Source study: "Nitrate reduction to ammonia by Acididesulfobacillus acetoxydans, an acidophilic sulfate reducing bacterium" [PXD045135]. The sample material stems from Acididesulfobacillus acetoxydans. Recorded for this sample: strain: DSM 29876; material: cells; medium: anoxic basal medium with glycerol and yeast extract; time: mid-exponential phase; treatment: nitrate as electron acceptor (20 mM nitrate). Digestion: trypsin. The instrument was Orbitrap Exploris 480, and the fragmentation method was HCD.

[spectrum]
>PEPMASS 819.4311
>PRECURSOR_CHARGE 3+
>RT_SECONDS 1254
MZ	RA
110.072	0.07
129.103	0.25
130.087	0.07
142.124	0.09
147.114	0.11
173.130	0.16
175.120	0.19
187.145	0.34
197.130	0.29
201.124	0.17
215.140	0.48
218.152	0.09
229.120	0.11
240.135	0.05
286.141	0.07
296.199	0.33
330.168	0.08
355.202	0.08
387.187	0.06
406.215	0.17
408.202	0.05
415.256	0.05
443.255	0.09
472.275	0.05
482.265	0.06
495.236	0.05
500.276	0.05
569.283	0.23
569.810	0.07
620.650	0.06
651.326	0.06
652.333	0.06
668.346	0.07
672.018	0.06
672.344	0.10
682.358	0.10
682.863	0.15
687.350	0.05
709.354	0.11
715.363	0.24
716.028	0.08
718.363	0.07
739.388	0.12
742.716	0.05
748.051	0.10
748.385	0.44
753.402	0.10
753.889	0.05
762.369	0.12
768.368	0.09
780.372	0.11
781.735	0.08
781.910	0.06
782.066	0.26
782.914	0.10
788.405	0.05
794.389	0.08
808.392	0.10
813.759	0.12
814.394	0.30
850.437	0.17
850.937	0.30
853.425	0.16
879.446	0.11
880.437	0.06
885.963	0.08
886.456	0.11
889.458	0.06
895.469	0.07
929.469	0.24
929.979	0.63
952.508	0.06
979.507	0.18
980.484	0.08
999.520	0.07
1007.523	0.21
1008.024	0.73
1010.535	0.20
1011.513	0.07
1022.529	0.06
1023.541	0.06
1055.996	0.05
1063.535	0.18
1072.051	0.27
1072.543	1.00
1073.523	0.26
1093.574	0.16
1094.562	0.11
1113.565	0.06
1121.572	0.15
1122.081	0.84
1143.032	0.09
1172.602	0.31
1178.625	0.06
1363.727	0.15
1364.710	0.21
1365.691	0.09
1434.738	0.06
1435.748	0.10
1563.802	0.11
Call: ITVEGVSAHGAAPEKGVNAVYGMAK
Match probability: 99%
Not ruled out: none found
Chemical formula: C107H174N30O34S | Monoisotopic mass: 2455.2529 Da | Precursor error: +7.5 ppm | Backbone bonds with an ion: 20 of 24 | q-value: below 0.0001 | From protein: Peptidase M20 (DEACI_2438, A0A8S0X5M1) | Protein positions: 187-211 | Organism: Acididesulfobacillus acetoxydans
Fragment ions: 147.11 y1 | 218.15 y2 | 406.22 y4 | 569.28 y5 | 668.35 y6 | 739.39 y7 | 853.43 y8 | 952.51 y9 | 1363.73 y13 | 682.36 y13++ | 1434.74 y14 | 753.40 y15++ | 781.91 y16++ | 850.44 y17++ | 885.96 y18++ | 929.47 y19++ | 1007.52 y21++ | 1072.05 y22++ | 1121.57 y23++ | 748.05 y23+++ | 781.74 y24+++ | 215.14 b2 | 443.26 b4 | 500.28 b5 | 1022.53 b11 | 1093.57 b12 | 129.10 y1-H2O | 130.09 y1-NH3 | 201.12 y2-NH3 | 651.33 y6-NH3 | 709.35 y14-NH3++ | 1063.54 y22-NH3++ | 197.13 b2-H2O | 296.20 b3-H2O | 482.27 b5-H2O | 1172.60 b13-H2O | 715.36 b15-H2O++ | 850.94 b18-NH3++ | 886.46 b19-NH3++ | 187.15 a2 | 415.26 a4 | 813.76 parent-NH3+++ | 240.14 internal-AAP | 286.14 internal-VEG | 330.17 internal-TVE | 355.20 internal-PEK | 110.07 Imm-H | 682.86 y13++ isotope | 1023.54 b11 isotope